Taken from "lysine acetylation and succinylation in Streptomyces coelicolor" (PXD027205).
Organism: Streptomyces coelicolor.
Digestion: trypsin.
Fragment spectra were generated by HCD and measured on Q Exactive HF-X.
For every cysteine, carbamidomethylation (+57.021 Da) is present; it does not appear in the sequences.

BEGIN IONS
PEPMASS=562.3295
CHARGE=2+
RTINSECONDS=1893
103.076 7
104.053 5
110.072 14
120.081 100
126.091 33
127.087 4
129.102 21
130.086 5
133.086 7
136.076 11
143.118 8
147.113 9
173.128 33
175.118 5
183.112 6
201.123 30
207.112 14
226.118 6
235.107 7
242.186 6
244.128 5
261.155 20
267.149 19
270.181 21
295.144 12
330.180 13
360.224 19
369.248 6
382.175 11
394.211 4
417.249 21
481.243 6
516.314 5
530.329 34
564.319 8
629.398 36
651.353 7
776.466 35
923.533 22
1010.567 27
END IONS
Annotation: 147.113 is y1; 261.155 is y2; 360.224 is y3; 530.329 is y4; 629.398 is y5; 776.466 is y6; 923.533 is y7; 1010.567 is y8; 201.123 is b2; 129.102 is y1-H2O; 130.086 is y1-NH3; 244.128 is y2-NH3; 183.112 is b2-H2O; 330.180 is b3-H2O; 173.128 is a2; 207.112 is int SF-CO; 235.107 is int SF; 242.186 is int VK[Acetyl]-CO; 267.149 is int FF-CO; 270.181 is int VK[Acetyl]; 295.144 is int FF; 369.248 is int VK[Acetyl]V; 382.175 is int SFF; 394.211 is int FFV; 417.249 is int FVK[Acetyl]; 481.243 is int SFFV; 516.314 is int FVK[Acetyl]V; 564.319 is int FFVK[Acetyl]; 120.081 is imm(F); 126.091 is imm(K(ac)-NH3); 143.118 is imm(K(ac))
Possible peptides:
1. ISFFVK[Acetyl]VNK: high, 99%
Molecular formula: C55H86N12O13
Precursor error: +0.6 ppm
Explained intensity: 90%
Bonds covered: 8 of 8
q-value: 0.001
Protein match: Secreted protein (SCO3286, Q9X878)
Species: Streptomyces coelicolor